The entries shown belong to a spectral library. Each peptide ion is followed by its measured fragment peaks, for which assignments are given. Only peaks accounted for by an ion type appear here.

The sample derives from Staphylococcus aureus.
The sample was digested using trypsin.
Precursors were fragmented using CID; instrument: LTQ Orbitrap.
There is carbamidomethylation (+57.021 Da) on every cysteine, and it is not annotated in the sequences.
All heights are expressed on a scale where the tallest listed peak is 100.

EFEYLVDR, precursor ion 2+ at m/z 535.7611
290.146  78.9 [y2]
388.152  14.2 [b3-H2O]
389.215  82.7 [y3]
502.299  67.2 [y4]
526.755  100.0 [parent-H2O(2+)]
551.214  49.3 [b4-H2O]
664.299  80.6 [b5-H2O]
665.363  27.5 [y5]
763.365  63.2 [b6-H2O]
794.403  12.3 [y6]
Assignment confidence: 0.99

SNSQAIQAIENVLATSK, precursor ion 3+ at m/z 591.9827
202.082  7.3 [b2]
234.145  17.1 [y2]
335.193  56.8 [y3]
406.230  91.1 [y4]
431.238  11.4 [y8(2+)]
487.780  19.1 [y9(2+)]
488.209  15.0 [b5]
519.314  100.0 [y5]
523.299  13.4 [y10(2+)]
573.301  17.7 [a6]
578.323  41.9 [y11-H2O(2+)]
584.271  12.1 [b6-NH3]
601.294  36.1 [b6]
618.383  12.4 [y6]
643.871  11.6 [y12(2+)]
712.327  7.2 [b7-NH3]
729.353  19.6 [b7]
732.425  53.0 [y7]
777.927  19.3 [y15-H2O(2+)]
782.381  6.9 [b8-H2O]
783.366  14.8 [b8-NH3]
786.933  14.7 [y15(2+)]
800.390  51.7 [b8]
844.443  28.2 [y8-NH3]
861.468  97.6 [y8]
913.474  18.1 [b9]
957.529  7.8 [y9-NH3]
974.553  15.0 [y9]
1045.591  11.8 [y10]
Assignment confidence: 0.99

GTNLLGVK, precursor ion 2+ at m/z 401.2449
131.081  13.3 [a2]
147.113  29.6 [y1]
159.076  47.4 [b2]
246.181  14.5 [y2]
273.120  13.0 [b3]
303.203  100.0 [y3]
358.209  19.2 [a4]
386.204  34.2 [b4]
416.287  55.6 [y4]
499.288  37.8 [b5]
529.371  26.7 [y5]
643.414  86.5 [y6]
655.377  16.1 [b7]
Assignment confidence: 0.99